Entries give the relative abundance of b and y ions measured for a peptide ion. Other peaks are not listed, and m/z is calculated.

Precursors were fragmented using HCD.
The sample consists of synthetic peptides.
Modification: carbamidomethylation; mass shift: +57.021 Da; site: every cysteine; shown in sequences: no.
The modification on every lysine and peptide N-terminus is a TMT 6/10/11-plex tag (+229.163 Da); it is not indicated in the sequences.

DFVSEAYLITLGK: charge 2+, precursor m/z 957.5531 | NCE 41
mass=345.197, height=969 b1; mass=376.276, height=310 y1; mass=433.297, height=659 y2; mass=492.266, height=899 b2; mass=546.381, height=390 y3; mass=591.334, height=569 b3
mass=647.429, height=579 y4; mass=678.366, height=350 b4; mass=760.513, height=280 y5; mass=807.409, height=779 b5; mass=873.597, height=160 y6; mass=878.446, height=999 b6
mass=1036.660, height=110 y7; mass=1041.509, height=729 b7; mass=1107.698, height=80 y8; mass=1154.593, height=390 b8; mass=1236.740, height=20 y9; mass=1267.677, height=120 b9
mass=1323.772, height=80 y10; mass=1368.725, height=30 b10; mass=1422.841, height=10 y11

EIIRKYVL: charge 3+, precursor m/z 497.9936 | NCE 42
mass=132.102, height=119 y1; mass=231.170, height=195 y2; mass=359.213, height=706 b1; mass=371.245, height=206 b4^2; mass=454.300, height=130 y5^2; mass=472.297, height=999 b2
mass=510.842, height=163 y6^2; mass=567.384, height=228 y7^2; mass=585.381, height=250 b3; mass=631.405, height=33 b6^2; mass=741.482, height=119 b4; mass=751.492, height=98 y4

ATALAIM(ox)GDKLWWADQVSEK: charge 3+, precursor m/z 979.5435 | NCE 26
mass=376.276, height=333 y1; mass=592.350, height=666 y3; mass=780.465, height=666 b11^2; mass=819.477, height=666 y5; mass=873.505, height=666 b12^2; mass=924.525, height=999 y11^2
mass=934.504, height=333 y6; mass=966.544, height=333 b13^2; mass=974.554, height=999 b8; mass=1005.541, height=333 y7; mass=1059.577, height=666 b15^2; mass=1089.581, height=333 b9

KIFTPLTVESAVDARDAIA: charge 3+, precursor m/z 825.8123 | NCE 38
mass=294.218, height=90 b1^2; mass=350.760, height=210 b2^2; mass=424.294, height=500 b3^2; mass=474.818, height=929 b4^2; mass=523.344, height=50 b5^2; mass=545.304, height=80 y5
mass=579.886, height=559 b6^2; mass=587.428, height=130 b1; mass=616.341, height=999 y6; mass=630.410, height=639 b7^2; mass=679.944, height=100 b8^2; mass=700.512, height=100 b2
mass=731.368, height=130 y7; mass=744.466, height=250 b9^2; mass=787.982, height=80 b10^2; mass=830.437, height=180 y8; mass=847.581, height=170 b3; mass=901.474, height=150 y9
mass=948.628, height=270 b4; mass=988.506, height=380 y10; mass=1117.548, height=310 y11; mass=1216.617, height=150 y12; mass=1317.664, height=180 y13; mass=1430.749, height=50 y14
mass=1527.801, height=130 y15

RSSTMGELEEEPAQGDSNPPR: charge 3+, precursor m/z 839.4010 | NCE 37
mass=175.119, height=120 y1; mass=272.172, height=80 y2; mass=331.195, height=10 b4^2; mass=369.224, height=490 y3; mass=386.271, height=50 b1; mass=396.715, height=40 b5^2
mass=425.226, height=80 b6^2; mass=435.707, height=20 y8^2; mass=483.267, height=70 y4; mass=489.747, height=859 b7^2; mass=519.752, height=100 y10^2; mass=546.289, height=330 b8^2
mass=560.335, height=20 b3; mass=570.299, height=599 y5; mass=610.811, height=769 b9^2; mass=675.332, height=589 b10^2; mass=685.326, height=80 y6; mass=739.853, height=350 b11^2
mass=742.348, height=500 y7; mass=788.380, height=80 b12^2; mass=792.424, height=50 b5; mass=823.898, height=30 b13^2; mass=849.445, height=70 b6; mass=870.406, height=290 y8
mass=887.928, height=20 b14^2; mass=941.444, height=340 y9; mass=973.952, height=10 b16^2; mass=978.488, height=380 b7; mass=1038.496, height=999 y10; mass=1065.966, height=10 y20^2
mass=1091.572, height=90 b8; mass=1167.539, height=100 y11; mass=1220.614, height=130 b9; mass=1296.582, height=90 y12; mass=1349.657, height=110 b10; mass=1425.624, height=40 y13
mass=1478.699, height=100 b11